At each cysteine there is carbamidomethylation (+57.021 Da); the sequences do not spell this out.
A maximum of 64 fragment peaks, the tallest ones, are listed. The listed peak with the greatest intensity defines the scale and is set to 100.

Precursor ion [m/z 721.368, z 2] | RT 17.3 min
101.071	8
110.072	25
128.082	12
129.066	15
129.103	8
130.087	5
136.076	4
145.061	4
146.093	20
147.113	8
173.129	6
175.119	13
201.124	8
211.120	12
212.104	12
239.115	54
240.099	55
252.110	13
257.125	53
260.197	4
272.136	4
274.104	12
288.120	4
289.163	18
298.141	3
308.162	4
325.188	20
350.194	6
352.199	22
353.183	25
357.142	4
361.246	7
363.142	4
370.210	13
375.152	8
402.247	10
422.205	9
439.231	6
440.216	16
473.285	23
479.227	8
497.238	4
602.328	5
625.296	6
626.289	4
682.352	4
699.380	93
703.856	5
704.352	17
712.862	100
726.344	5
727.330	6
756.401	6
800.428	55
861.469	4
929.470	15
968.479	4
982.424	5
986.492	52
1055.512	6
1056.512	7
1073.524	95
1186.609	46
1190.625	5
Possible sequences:
- HNESISNAEVTLK: very strong, 99%
Modifications: none
Formula: C60H100N18O23
Calculated monoisotopic mass: 1440.7209 Da
Matched intensity: 17%
Bonds covered: 6 of 12
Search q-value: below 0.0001
Fragment matches:
101.071	8 = none
110.072	25 = imm H
128.082	12 = none
129.066	15 = none
129.103	8 = y_1-H2O
130.087	5 = y_1-NH3
136.076	4 = none
145.061	4 = none
146.093	20 = none
147.113	8 = y_1
173.129	6 = none
175.119	13 = none
201.124	8 = none
211.120	12 = none
212.104	12 = none
239.115	54 = none
240.099	55 = none
252.110	13 = b_2
257.125	53 = none
260.197	4 = y_2
272.136	4 = none
274.104	12 = none
288.120	4 = none
289.163	18 = none
298.141	3 = none
308.162	4 = none
325.188	20 = none
350.194	6 = none
352.199	22 = none
353.183	25 = none
357.142	4 = none
361.246	7 = y_3
363.142	4 = b_3-H2O
370.210	13 = none
375.152	8 = none
402.247	10 = none
422.205	9 = none
439.231	6 = none
440.216	16 = none
473.285	23 = none
479.227	8 = none
497.238	4 = none
602.328	5 = none
625.296	6 = none
626.289	4 = none
682.352	4 = none
699.380	93 = none
703.856	5 = none
704.352	17 = none
712.862	100 = prec-NH3++
726.344	5 = none
727.330	6 = none
756.401	6 = none
800.428	55 = none
861.469	4 = y_8
929.470	15 = none
968.479	4 = none
982.424	5 = b_9
986.492	52 = none
1055.512	6 = none
1056.512	7 = none
1073.524	95 = none
1186.609	46 = none
1190.625	5 = y_11
Likely co-fragmented peptide: QQISGETPEAINR, charge 2, m/z 721.86; its peaks: y_1 175.119, b_2 257.125, y_2 289.163, b_3 370.210, y_3 402.247, y_4 473.285, y_5 602.328, y_6 699.380, y_7 800.428, y_8 929.470, y_9 986.492, y_10 1073.524, y_11 1186.609

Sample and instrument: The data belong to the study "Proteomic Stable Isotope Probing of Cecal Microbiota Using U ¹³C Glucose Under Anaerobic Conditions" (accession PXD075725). Experimental condition: organism: mouse cecal microbiota; treatment: 100% U-13C glucose labelling; medium: deoxygenated M9 medium with 0.3 g/L sodium thioglycolate; setting: anaerobic incubation. Enzyme used for proteolysis: trypsin. Run on Orbitrap Fusion Lumos, fragmented with HCD.